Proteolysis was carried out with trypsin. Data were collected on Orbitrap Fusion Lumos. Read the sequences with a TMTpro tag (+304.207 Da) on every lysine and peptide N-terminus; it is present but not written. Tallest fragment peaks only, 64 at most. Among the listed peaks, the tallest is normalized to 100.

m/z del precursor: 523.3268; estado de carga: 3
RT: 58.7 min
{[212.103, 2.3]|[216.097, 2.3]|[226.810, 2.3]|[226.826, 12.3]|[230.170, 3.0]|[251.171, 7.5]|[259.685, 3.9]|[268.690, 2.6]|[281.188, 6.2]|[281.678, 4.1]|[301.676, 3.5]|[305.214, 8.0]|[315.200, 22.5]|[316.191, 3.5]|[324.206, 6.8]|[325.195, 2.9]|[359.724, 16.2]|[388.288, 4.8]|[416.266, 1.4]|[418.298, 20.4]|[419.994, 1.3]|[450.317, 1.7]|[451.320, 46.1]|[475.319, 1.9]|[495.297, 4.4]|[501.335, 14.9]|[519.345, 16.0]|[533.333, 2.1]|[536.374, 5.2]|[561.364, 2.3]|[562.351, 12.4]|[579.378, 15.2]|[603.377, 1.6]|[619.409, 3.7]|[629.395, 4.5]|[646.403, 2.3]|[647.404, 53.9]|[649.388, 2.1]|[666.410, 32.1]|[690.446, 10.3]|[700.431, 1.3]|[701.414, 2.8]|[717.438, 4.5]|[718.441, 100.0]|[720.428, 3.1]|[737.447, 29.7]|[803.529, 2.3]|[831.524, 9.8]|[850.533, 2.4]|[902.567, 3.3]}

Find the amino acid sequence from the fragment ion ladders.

Given a precursor m/z of 523.3268 and a charge of 3+, the neutral mass equals 1566.959 Da.

y ladder from the C-terminus, baseline water + proton = 19.018:
y1 451.320: +432.302 = K(+304.21)
y2 579.378: +128.058 = Q
y3 666.410: +87.032 = S
y4 737.447: +71.037 = A
y5 850.533: +113.086 = L/I
MH+ exceeds the last y ion by 717.43, corresponding to residues left unassigned

From a start of one proton (1.007), the b ions read from the N-terminal end:
b1 418.298: +417.291 = L/I with the terminal +304.21
b2 519.345: +101.047 = T
b3 647.404: +128.059 = Q
b4 718.441: +71.037 = A
b5 831.524: +113.083 = L/I
b6 902.567: +71.043 = A
From the last b ion to the whole peptide (MH+ - H2O): 647.39 = residues left unassigned

The peptide comes out as LTQAIASQK, calculated mass 1566.959 Da. Telling L from I takes more than these masses.

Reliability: firm, 99%
Fragment annotation: 216.097: internal SQ, 281.678: y2-NH3 2+, 305.214: whole tag, 325.195: y3-NH3 2+, 418.298: b1, 451.320: y1, 501.335: b2-H2O, 519.345: b2, 561.364: y2-H2O, 562.351: y2-NH3, 579.378: y2, 619.409: a3, 629.395: b3-H2O, 647.404: b3, 649.388: y3-NH3, 666.410: y3, 690.446: a4, 700.431: b4-H2O, 701.414: b4-NH3, 718.441: b4, 737.447: y4, 803.529: a5, 831.524: b5, 850.533: y5, 902.567: b6